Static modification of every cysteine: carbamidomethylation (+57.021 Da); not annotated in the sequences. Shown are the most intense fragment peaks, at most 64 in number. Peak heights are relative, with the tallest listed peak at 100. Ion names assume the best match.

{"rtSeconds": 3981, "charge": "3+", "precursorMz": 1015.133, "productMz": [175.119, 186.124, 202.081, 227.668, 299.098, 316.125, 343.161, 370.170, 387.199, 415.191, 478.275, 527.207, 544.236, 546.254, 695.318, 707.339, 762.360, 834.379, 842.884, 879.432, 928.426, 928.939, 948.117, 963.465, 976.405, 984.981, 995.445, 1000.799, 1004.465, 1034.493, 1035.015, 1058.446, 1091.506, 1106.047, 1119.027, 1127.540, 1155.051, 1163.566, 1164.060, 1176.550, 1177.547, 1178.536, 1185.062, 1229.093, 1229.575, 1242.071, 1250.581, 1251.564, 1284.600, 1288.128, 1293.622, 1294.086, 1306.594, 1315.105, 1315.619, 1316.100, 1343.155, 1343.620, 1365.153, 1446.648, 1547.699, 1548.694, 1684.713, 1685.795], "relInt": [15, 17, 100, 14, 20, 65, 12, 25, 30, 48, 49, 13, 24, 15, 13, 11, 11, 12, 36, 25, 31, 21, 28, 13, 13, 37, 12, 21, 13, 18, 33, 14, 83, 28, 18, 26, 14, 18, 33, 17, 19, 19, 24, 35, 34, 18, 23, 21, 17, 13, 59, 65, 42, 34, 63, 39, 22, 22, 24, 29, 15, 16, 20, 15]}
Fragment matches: 202.081 b2; 1091.506 y10; 316.125 b3; 478.275 y4; 415.191 b4; 1306.594 y23-NH3(2+); 984.981 y18(2+); 842.884 y16(2+); 1315.105 y23(2+); 928.426 y17(2+); 387.199 a4; 1446.648 y14; 1127.540 y20(2+); 370.170 internal-TGPN; 879.432 y8; 1185.062 y21(2+); 544.236 b5; 1250.581 y22(2+); 299.098 b3-NH3; 1178.536 y11; 1242.071 y22-NH3(2+); 1119.027 y20-NH3(2+); 1176.550 y21-NH3(2+); 1548.694 y15 13C; 1547.699 y15; 175.119 y1; 546.254 y10(2+); 527.207 b5-NH3; 695.318 y13(2+); 834.379 y16-NH3(2+); 343.161 internal-NVE; 707.339 y6
Peptide: SNNVEMDWVLK(carb)HTGPNSPDTANDGFVR
Certainty: very likely
Not ruled out: none
Mods: carbamylation on K11 | Formula: C129H195N39O45S | Calculated monoisotopic mass: 3042.3890 Da | Matched intensity: 54% | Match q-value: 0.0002 | From protein: Heterogeneous nuclear ribonucleoprotein H (HNRNPH1, P31943) | Position in protein: 88-114 | Organism: Homo sapiens

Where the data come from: Sample species: Homo sapiens. Sample conditions: material: colon biopsy tissue; clinical group: severe ulcerative colitis; treatment: none (no infliximab history). The peptides result from digestion with trypsin. The fragmentation method was HCD, and the measurements were made on Orbitrap Exploris 480.